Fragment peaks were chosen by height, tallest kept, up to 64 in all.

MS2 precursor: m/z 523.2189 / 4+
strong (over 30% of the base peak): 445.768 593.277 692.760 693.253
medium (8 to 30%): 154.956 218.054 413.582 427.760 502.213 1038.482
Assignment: C(cam)GVHDYHGDNNDLGTAC(cam)GK
Posterior probability: 0.60
Next best: none
Measured neutral mass: 2088.846 Da
Fragment annotation:
- y6, 593.277
- b12^2, 692.760

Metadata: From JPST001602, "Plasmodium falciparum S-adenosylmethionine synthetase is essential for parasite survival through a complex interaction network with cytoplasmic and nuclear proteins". Sample conditions: organism: Plasmodium falciparum; strain: NF54; extract: streptavidin pull-down of biotinylated proteins; method: nanoLC-MS/MS Orbitrap Exploris 480 DDA positive mode. Proteolysis: trypsin. The peptide ions were fragmented by HCD.